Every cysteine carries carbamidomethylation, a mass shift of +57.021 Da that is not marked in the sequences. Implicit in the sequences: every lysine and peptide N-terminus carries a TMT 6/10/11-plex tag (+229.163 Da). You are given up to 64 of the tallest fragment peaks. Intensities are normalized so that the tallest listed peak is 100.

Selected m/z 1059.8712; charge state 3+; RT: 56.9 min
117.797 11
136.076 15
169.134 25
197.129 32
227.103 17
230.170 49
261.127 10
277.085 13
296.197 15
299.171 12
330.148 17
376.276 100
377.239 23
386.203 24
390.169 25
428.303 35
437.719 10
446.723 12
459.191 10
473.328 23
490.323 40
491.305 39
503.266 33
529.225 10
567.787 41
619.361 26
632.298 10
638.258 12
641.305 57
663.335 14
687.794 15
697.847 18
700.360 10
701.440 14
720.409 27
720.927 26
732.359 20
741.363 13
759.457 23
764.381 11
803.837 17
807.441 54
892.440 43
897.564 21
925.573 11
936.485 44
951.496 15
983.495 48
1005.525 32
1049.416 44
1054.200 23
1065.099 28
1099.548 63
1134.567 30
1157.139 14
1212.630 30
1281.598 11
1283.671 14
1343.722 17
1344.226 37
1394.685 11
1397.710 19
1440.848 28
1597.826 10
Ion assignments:
m/z 136.076: imm(Y)
m/z 230.170: cleaved tag
m/z 299.171: internal LNA
m/z 376.276: y1
m/z 386.203: internal SLNA
m/z 390.169: internal LEM(+15.99)
m/z 491.305: y2
m/z 619.361: y3
m/z 663.335: b4
m/z 720.409: y4
m/z 764.381: b5
m/z 807.441: y5
m/z 892.440: b6
m/z 936.485: y6
m/z 1005.525: b7
m/z 1054.200: precursor-NH3+++
m/z 1099.548: y7
m/z 1134.567: b8
m/z 1212.630: y8
m/z 1281.598: b9
m/z 1283.671: y9
m/z 1394.685: b10
m/z 1397.710: y10
m/z 1597.826: y12
Best hit: QSAM(+15.99)TQLEM(+15.99)LSVSLNALYESTQDK
Certainty: secure
Lower-ranked matches: n/a
Modified residues: oxidation on M4 and oxidation on M9; Molecular formula: C129[13C]8H227N31[15N]2O48S2; Error: -2.2 ppm; Matched intensity: 45%; Bonds covered: 18 of 23; Order not fixed by the main ion series: Q1-M4, S11-V12, S13-L14

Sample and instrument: The sample was prepared from Oceanidesulfovibrio marinus. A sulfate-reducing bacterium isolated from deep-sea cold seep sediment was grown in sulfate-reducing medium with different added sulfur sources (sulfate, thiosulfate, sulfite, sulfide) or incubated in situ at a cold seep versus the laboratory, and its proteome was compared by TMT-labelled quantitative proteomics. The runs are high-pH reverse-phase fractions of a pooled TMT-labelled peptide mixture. Recorded for this sample: run type: fraction series; strain: CS1; material: cells. Digestion protease: trypsin. Fragment spectra were generated by HCD and measured on Q Exactive Plus.